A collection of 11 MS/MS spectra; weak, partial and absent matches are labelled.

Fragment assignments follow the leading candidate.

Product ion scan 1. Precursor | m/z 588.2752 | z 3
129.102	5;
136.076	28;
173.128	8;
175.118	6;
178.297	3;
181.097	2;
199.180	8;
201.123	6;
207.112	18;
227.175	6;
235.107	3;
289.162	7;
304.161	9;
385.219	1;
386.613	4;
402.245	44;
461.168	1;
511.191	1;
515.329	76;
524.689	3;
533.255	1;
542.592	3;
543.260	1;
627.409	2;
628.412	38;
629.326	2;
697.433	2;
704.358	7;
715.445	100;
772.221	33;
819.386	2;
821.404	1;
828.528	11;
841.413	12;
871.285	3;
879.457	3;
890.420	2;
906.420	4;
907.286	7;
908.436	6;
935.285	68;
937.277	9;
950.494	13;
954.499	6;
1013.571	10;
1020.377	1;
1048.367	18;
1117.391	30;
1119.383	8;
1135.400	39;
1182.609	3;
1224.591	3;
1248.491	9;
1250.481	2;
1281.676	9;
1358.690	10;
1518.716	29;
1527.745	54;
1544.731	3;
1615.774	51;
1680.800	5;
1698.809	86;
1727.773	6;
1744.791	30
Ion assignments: 175.118 = y1 +R, 289.162 = y2 +N, 402.245 = y3 +L, 515.329 = y4 +I, 628.412 = y5 +L, 715.445 = y6 +S, 828.528 = y7 +L, 629.326 = y10++ +ED[+21.9819]Y, 1358.690 = y11 +T, 1518.716 = y12 +C[+57.0215], 1615.774 = y13 +P, 772.221 = b6, 935.285 = b7 +Y, 1048.367 = b8 +L, 1135.400 = b9 +S, 1248.491 = b10 +L, 385.219 = y3-NH3, 697.433 = y6-H2O, 181.097 = b2-CH4SO, 871.285 = b7-CH4SO, 1117.391 = b9-H2O, 907.286 = a7, 1020.377 = a8, 173.128 = internal LS-CO, 199.180 = internal LI-CO, 201.123 = internal LS, 227.175 = internal LI, 136.076 = immonium Y
Best match: M[+15.9949]PC[+57.0215]TEDYLSLILNR with a sodium ion in place of a proton (+21.982 Da); the site is not settled
Reliability: 90%
Close rivals: n/a
Neutral mass: 1761.804 Da

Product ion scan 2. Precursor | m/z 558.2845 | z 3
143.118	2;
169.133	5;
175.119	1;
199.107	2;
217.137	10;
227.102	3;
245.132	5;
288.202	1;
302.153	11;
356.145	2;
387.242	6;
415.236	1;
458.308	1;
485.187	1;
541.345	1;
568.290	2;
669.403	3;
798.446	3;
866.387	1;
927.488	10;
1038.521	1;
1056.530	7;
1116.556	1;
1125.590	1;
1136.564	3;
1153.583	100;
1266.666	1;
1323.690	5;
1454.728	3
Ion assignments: -
Best match: unknown
Neutral mass: 1671.832 Da

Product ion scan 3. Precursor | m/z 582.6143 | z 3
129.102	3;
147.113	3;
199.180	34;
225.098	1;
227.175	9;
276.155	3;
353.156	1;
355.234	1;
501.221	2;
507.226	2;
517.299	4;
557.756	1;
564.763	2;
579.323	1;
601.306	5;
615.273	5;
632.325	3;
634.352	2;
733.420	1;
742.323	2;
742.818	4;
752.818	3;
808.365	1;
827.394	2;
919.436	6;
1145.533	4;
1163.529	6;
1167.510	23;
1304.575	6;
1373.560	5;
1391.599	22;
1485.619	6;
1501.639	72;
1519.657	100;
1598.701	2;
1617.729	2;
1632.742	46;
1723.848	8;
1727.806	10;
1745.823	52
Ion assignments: 147.113 = y1 +K, 276.155 = y2 +E, 517.299 = y4 +LQ, 632.325 = y5 +D, 919.436 = y8 +SAE, 1167.510 = y10 +PE[+21.9819], 1304.575 = y11 +H, 1391.599 = y12 +S, 1519.657 = y13 +Q, 507.226 = y13+++, 1632.742 = y14 +I, 227.175 = b2 +LI, 355.234 = b3 +Q, 579.323 = b5 +SH, 827.394 = b7 +PE[+21.9819], 557.756 = b10++ +SAE, 615.273 = b11++ +D, 129.102 = y1-H2O, 1501.639 = y13-H2O, 808.365 = y14-NH3++, 199.180 = a2, 1745.823 = prec, 225.098 = internal SH, 353.156 = internal QSH
Best match: LIQSHPESAEDLQEK with a sodium ion in place of a proton (+21.982 Da) (unlocalised)
Reliability: 90%
Close rivals: n/a
Neutral mass: 1744.821 Da

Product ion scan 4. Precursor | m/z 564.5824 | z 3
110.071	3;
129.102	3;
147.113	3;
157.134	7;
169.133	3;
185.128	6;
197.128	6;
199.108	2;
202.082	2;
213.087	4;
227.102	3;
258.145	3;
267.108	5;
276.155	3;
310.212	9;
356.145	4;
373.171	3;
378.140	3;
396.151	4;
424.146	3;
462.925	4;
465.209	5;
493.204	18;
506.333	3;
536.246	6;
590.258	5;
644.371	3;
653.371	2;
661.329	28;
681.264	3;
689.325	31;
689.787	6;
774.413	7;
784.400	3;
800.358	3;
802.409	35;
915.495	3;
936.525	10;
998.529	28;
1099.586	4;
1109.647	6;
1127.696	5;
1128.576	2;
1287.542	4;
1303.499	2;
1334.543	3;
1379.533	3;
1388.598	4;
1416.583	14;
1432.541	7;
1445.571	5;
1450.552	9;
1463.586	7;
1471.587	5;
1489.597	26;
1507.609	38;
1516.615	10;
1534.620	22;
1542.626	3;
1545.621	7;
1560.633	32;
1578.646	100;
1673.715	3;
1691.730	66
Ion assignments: -
Best match: no reliable match
Neutral mass: 1690.725 Da

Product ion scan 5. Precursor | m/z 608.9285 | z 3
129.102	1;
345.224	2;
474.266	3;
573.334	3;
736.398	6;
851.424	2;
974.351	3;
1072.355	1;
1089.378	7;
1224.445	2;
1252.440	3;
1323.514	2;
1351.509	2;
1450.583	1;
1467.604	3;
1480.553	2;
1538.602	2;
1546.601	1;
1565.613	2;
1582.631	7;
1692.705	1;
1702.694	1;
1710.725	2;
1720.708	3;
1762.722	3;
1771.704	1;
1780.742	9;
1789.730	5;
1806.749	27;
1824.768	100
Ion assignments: 345.224 = y3 +GLR, 474.266 = y4 +E, 573.334 = y5 +V, 736.398 = y6 +Y, 851.424 = y7 +D, 1467.604 = y12, 1582.631 = y13 +D, 1710.725 = y14 +K, 974.351 = b8, 1089.378 = b9 +D, 1252.440 = b10 +Y, 1351.509 = b11 +V, 1480.553 = b12 +E, 1450.583 = y12-NH3, 1565.613 = y13-NH3, 1692.705 = y14-H2O, 1072.355 = b9-NH3, 1224.445 = a10, 1323.514 = a11, 1824.768 = prec
Best match: NKDQGTYEDYVEGLR with a calcium ion in place of two protons (+37.947 Da); the site is not settled
Reliability: 90%
Close rivals: n/a
Neutral mass: 1823.764 Da

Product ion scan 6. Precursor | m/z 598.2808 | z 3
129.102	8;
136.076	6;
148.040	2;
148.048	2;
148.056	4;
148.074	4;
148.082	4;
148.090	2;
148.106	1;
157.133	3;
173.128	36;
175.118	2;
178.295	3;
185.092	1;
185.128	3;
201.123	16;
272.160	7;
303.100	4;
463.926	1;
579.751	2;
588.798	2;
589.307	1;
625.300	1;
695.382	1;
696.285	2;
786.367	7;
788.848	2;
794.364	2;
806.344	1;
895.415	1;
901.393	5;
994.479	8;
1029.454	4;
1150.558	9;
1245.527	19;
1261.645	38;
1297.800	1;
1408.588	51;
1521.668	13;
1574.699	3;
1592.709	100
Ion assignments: 175.118 = y1 +R, 786.367 = y6, 901.393 = y7 +D, 1029.454 = y8 +Q, 579.751 = y9++ +E, 1245.527 = y10 +S, 1408.588 = y11 +Y, 1521.668 = y12 +I, 1592.709 = y13 +A, 201.123 = b2 +TV, 272.160 = b3 +A, 696.285 = y11-NH3++, 1574.699 = y13-H2O, 173.128 = a2, 157.133 = internal AI-CO, 185.128 = internal AI, 136.076 = immonium Y
Best match: TVAIYSEQDTGQMH[+57.0215]R
Reliability: 65%
Close rivals: TVAIYSEQDTGQM[+57.0215]HR 10%
These differ only in where the modification sits.
Neutral mass: 1791.821 Da

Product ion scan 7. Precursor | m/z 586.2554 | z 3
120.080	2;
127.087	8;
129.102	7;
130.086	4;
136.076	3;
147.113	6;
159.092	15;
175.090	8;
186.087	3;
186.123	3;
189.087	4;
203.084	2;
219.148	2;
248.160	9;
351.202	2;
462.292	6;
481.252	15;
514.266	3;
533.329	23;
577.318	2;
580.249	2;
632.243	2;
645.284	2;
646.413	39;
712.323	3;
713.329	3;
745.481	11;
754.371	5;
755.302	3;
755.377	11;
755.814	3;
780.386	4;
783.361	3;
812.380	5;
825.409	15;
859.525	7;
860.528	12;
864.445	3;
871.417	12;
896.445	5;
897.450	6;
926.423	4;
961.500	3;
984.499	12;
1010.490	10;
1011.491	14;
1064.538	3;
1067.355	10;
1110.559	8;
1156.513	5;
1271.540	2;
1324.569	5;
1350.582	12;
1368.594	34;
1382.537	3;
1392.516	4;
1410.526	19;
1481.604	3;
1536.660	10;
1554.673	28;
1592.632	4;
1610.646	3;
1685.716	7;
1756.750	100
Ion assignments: 147.113 = y1 +K, 248.160 = y2 +T, 577.318 = y5 +TEV, 1156.513 = y10, 1271.540 = y11 +D, 1368.594 = y12 +P, 1554.673 = y13 +W, 1685.716 = y14 +M, 203.084 = b2 +AM, 1067.355 = b9, 1410.526 = b12 +ITE, 1610.646 = b14 +VT, 129.102 = y1-H2O, 130.086 = y1-NH3, 1350.582 = y12-H2O, 1536.660 = y13-H2O, 1392.516 = b12-H2O, 1592.632 = b14-H2O, 175.090 = a2, 1382.537 = a12, 580.249 = prec-H2O+++, 1756.750 = prec, 159.092 = immonium W
Best match: AMWPDGQQDITEVTK + a calcium ion in place of two protons (+37.947 Da) (site open)
Reliability: 90%
Close rivals: n/a
Neutral mass: 1755.744 Da

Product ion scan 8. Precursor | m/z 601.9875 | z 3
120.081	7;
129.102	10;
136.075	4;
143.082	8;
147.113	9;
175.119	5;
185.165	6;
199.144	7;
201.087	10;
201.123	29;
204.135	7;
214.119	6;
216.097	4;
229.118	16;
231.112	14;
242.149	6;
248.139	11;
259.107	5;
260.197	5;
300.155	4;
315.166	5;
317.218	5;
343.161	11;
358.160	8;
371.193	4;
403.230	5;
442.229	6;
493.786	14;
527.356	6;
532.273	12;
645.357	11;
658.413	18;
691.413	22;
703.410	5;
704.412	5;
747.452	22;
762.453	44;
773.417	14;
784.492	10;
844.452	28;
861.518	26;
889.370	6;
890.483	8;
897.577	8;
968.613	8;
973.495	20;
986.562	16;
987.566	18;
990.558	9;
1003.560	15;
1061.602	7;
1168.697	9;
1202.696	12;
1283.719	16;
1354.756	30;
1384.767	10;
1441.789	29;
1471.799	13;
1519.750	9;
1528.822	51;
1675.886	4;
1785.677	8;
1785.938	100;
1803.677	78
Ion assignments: 147.113 = y1 +K, 260.197 = y2 +I, 784.492 = y6, 897.577 = y7 +L, 968.613 = y8 +A, 1168.697 = y10 +EA, 1283.719 = y11 +D, 1354.756 = y12 +A, 1441.789 = y13 +S, 1528.822 = y14 +S, 1675.886 = y15 +F, 129.102 = y1-H2O, 259.107 = b2-NH3, 889.370 = b9-H2O, 248.139 = a2, 120.081 = immonium F
Best match: QFSSADEAALK[+57.0215]EPIIK
Reliability: 25%
Close rivals: QFSSADEAALKEPIIK[+57.0215] 25%; QFSSADEAALKE[+57.0215]PIIK 5%
These differ only in where the modification sits.
Neutral mass: 1802.941 Da

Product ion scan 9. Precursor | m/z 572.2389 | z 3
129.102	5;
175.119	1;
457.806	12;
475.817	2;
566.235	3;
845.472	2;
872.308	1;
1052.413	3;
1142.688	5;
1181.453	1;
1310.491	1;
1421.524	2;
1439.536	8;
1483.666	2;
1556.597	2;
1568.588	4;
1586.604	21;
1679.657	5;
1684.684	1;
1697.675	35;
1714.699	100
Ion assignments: 175.119 = y1 +R, 1181.453 = y10, 1310.491 = y11 +E, 1439.536 = y12 +E, 1586.604 = y13 +F, 872.308 = b7, 1421.524 = y12-H2O, 1568.588 = y13-H2O, 566.235 = prec-H2O+++, 1714.699 = prec
Best match: KFEEEGNPYYSSAR + a calcium ion in place of two protons (+37.947 Da) (site open)
Reliability: 40%
Close rivals: n/a
Neutral mass: 1713.695 Da

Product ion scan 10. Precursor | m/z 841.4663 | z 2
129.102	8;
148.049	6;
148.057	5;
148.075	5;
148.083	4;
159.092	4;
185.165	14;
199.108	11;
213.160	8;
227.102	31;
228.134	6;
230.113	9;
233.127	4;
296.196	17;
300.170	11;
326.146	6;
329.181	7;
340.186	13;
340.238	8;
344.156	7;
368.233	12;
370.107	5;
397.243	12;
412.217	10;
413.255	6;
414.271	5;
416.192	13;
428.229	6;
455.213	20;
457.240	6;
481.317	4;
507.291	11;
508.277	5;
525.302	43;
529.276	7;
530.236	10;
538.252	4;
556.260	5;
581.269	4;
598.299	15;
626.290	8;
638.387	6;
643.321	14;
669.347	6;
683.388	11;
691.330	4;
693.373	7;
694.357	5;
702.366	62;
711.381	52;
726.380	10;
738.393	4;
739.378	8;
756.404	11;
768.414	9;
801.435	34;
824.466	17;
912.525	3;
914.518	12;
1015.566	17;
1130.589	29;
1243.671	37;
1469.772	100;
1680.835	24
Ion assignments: 702.366 = y6, 801.435 = y7 +V, 914.518 = y8 +I, 1015.566 = y9 +T, 1130.589 = y10 +D, 1243.671 = y11 +L, 1469.772 = y13 +PE, 213.160 = b2 +LV, 768.414 = b7, 129.102 = y1-H2O, 726.380 = y13-H2O++, 185.165 = a2, 340.186 = internal PEL, 455.213 = internal PELD, 556.260 = internal PELDT, 669.347 = internal PELDTI
Best match: LVPELDTIVPLES[+27.9949]TK
Reliability: 50%
Close rivals: LVPELDTIVPLEST[+27.9949]K 35%
These differ only in where the modification sits.
Neutral mass: 1680.918 Da

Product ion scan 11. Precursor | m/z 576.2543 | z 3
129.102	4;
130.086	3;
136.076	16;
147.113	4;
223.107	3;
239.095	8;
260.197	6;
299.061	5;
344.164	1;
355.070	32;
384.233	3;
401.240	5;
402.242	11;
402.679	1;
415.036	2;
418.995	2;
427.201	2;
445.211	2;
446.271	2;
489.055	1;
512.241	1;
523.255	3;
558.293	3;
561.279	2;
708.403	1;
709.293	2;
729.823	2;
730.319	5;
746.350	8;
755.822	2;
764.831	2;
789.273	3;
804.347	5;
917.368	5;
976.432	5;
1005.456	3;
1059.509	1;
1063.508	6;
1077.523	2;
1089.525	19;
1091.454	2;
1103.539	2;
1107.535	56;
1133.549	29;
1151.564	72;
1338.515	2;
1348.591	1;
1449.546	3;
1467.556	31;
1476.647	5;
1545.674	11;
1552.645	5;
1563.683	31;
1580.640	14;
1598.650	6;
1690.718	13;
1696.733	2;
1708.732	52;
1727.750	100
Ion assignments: 147.113 = y1 +K, 260.197 = y2 +I, 1091.454 = y8, 1348.591 = y10 +KE, 1476.647 = y11 +Q, 1563.683 = y12 +S, 789.273 = b6, 917.368 = b7 +K, 1338.515 = b10 +YEE, 1467.556 = b11 +E, 1580.640 = b12 +I, 129.102 = y1-H2O, 130.086 = y1-NH3, 729.823 = y11-H2O++, 730.319 = y11-NH3++, 1545.674 = y12-H2O, 1449.546 = b11-H2O, 223.107 = a2, 1552.645 = a12, 136.076 = immonium Y
Best match: YSQKEDKYEEEIK plus a calcium ion in place of two protons (+37.947 Da), site not determined
Reliability: 90%
Close rivals: n/a
Neutral mass: 1725.741 Da

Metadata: Origin (species): Homo sapiens. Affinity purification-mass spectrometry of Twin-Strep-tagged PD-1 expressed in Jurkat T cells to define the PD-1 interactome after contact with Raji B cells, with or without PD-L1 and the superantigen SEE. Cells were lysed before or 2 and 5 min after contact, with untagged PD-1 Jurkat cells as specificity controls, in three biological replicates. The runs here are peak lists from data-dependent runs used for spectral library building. Digested with trypsin. Acquired on Orbitrap Fusion Lumos. The peak lists were processed by MaxQuant, which moves fragments of known charge to their 1+ m/z.